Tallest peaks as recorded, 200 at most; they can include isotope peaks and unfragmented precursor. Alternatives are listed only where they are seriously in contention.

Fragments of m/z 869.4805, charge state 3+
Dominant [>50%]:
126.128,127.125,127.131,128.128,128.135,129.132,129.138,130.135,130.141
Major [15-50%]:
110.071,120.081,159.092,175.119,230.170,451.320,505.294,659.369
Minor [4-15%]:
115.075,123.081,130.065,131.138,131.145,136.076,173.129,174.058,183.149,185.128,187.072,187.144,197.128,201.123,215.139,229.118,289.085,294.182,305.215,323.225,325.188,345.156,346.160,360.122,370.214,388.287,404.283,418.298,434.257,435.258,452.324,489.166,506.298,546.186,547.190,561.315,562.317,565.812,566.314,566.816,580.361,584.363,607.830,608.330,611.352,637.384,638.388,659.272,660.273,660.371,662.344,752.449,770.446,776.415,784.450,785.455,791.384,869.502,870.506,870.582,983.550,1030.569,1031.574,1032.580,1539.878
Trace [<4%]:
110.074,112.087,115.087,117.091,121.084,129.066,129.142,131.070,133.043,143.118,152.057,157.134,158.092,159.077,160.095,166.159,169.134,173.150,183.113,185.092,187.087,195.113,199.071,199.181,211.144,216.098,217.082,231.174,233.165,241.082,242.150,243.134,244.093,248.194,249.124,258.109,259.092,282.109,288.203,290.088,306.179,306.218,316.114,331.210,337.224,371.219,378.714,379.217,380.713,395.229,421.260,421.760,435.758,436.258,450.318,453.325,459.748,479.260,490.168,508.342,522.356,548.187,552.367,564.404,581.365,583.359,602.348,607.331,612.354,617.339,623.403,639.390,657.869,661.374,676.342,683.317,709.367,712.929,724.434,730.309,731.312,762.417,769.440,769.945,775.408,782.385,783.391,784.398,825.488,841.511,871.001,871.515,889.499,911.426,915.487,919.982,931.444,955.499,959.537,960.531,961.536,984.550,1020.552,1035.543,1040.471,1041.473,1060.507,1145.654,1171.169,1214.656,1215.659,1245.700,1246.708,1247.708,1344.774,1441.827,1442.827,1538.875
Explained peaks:
m/z 175.119: y1 +R
m/z 288.203: y2 +L
m/z 561.315: y4 +SW
m/z 676.342: y5 +D
m/z 775.408: y6 +V
m/z 959.537: y8 +AL
m/z 1030.569: y9 +A
m/z 769.440: y14^2
m/z 174.058: b1 +(+42.01)-M
m/z 289.085: b2 +D
m/z 360.122: b3 +A
m/z 489.166: b4 +E
m/z 546.186: b5 +G
m/z 659.272: b6 +L
m/z 730.309: b7 +A
m/z 158.092: y1-NH3
m/z 112.087: immonium R-NH3
m/z 159.092: immonium W
m/z 126.128: reporter
m/z 127.125: reporter
m/z 127.131: reporter
m/z 128.128: reporter
m/z 128.135: reporter
m/z 129.132: reporter
m/z 129.138: reporter
m/z 129.142: reporter
m/z 130.135: reporter
m/z 130.141: reporter
m/z 131.138: reporter
m/z 131.145: reporter
m/z 160.095: immonium W iso1
m/z 290.088: b2 iso1
m/z 490.168: b4 iso1
m/z 547.190: b5 iso1
m/z 562.317: y4 iso1
m/z 660.273: b6 iso1
m/z 769.945: y14^2 iso1
m/z 1031.574: y9 iso1
m/z 1032.580: y9 iso2
Top hit: (+42.01)-MDAEGLALLLPPVTLAALVDSWLR - near certain, 98%
PTMs: acetylation on the N-terminus; Theoretical neutral mass: 2605.4189 Da; Error: +0.3 ppm; Explained intensity: 54%; Backbone bonds with an ion: 15 of 23; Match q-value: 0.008; Neutral mass: 2605.420 Da; Stretches of unproven order: P11-L15, A17-L18, S21-W22
Probable second peptide in the scan: (+304.21)-EAPGPINFTVFLTMFGEK(+304.21) [z=3] - y1 451.320, b2 505.294, y2 580.361, b3 602.348, y3 637.384, b4 659.369, y4 784.450, b6 869.502, b7 983.550

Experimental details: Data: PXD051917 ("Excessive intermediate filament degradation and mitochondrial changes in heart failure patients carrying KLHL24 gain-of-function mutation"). Organism of origin: Homo sapiens. The protein sample was treated with trypsin for digestion. Instrument = Orbitrap Exploris 480; fragmentation = HCD.